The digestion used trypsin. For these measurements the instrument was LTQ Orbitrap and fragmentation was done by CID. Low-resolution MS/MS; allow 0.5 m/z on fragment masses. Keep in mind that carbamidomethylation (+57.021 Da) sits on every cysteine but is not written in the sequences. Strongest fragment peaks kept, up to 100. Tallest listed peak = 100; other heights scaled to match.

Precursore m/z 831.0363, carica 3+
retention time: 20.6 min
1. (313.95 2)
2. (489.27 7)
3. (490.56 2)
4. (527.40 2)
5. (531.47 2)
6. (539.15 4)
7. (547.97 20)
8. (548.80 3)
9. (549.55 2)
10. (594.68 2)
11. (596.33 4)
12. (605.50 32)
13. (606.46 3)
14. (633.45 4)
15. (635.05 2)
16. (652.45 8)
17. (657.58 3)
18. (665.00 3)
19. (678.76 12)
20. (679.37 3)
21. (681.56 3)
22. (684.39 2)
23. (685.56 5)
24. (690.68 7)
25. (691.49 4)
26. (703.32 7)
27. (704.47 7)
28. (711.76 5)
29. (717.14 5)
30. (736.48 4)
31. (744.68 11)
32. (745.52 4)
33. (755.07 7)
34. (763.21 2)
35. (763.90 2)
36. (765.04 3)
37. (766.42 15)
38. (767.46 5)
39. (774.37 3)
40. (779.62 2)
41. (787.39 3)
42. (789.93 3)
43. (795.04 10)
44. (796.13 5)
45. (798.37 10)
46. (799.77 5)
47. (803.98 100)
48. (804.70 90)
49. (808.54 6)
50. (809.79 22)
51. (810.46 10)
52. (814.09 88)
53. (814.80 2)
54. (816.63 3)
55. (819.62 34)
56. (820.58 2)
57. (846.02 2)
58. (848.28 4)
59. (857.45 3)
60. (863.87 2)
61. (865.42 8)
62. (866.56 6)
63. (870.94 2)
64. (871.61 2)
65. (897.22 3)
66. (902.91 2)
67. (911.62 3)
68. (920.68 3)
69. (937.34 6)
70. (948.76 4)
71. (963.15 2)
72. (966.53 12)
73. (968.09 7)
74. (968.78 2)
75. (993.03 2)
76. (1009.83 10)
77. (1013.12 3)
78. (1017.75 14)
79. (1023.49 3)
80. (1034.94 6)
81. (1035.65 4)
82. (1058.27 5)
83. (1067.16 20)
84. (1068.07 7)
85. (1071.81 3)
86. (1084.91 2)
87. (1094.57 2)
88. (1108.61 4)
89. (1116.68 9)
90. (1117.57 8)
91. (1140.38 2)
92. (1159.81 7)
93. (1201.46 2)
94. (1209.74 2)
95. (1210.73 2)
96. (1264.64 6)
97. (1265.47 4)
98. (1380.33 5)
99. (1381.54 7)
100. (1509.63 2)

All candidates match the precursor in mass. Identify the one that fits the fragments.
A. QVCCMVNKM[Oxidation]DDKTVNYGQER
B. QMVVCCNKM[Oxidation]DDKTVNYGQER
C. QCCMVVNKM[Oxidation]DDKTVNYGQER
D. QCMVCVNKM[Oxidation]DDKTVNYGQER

Pick B, QMVVCCNKM[Oxidation]DDKTVNYGQER.

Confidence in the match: 99%
Fragment ions:
489.27  y4
652.45  y5 +Y
766.42  y6 +N
865.42  y7 +V
966.53  y8 +T
547.97  y9^2+ +K
1209.74  y10 +D
605.50  y10^2+
736.48  y12^2+ +M[Oxidation]D
857.45  y14^2+ +NK
1017.75  y16^2+ +CC
678.76  y16^3+
1067.16  y17^2+ +V
1116.68  y18^2+ +V
744.68  y18^3+
814.09  b13^2+
920.68  b15^2+ +VN
804.70  b13-18^2+
767.46  y6 13C
866.56  y7 13C